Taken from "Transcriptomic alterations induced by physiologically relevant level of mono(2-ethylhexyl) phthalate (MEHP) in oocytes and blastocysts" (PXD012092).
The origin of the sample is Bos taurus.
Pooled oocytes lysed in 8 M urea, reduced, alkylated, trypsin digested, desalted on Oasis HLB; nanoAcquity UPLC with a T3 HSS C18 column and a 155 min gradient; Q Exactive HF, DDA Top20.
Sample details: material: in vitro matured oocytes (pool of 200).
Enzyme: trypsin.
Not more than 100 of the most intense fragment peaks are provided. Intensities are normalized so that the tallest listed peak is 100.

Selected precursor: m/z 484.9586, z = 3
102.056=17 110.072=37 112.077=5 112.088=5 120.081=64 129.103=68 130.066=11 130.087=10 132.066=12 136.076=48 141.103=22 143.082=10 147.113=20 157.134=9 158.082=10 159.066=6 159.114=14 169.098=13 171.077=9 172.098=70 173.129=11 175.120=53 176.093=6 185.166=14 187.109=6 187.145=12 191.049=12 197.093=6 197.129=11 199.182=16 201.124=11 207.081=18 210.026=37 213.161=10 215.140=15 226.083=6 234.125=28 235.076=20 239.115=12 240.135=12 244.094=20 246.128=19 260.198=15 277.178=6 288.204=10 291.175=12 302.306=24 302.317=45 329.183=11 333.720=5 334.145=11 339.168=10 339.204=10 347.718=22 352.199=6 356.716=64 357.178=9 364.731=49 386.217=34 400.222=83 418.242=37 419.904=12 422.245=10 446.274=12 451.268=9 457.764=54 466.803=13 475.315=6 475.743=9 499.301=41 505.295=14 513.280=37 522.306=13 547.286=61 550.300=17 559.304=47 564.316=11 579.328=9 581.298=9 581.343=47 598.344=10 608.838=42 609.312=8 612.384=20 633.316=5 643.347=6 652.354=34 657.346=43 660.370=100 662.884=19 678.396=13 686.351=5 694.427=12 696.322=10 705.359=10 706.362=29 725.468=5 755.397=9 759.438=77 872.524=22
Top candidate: KTLTHLVLEGSVR
How sure: firm, 99%
Calculated mass: 1451.8460 Da
Explained intensity: 26%
From protein: NACHT domain-containing protein (LOC100301263, G3N2C1)
Protein positions: 631-643
Protein's organism: Bos taurus
Residues whose order the peaks leave open: T2-T4, G10-V12
Fragment annotation: 102.06 immonium E | 110.07 immonium H | 112.09 immonium R-NH3 | 175.12 y1 | 291.18 b5(2+) | 339.20 b6-NH3(2+) | 347.72 b6(2+) | 352.20 int(LTH) | 418.24 y4 | 451.27 int(THLV) | 505.30 y9(2+) | 547.29 y5 | 564.32 b5-NH3 | 581.34 b5 | 643.35 y6-NH3 | 660.37 y6 | 662.88 y12(2+) | 694.43 b6 | 759.44 y7 | 872.52 y8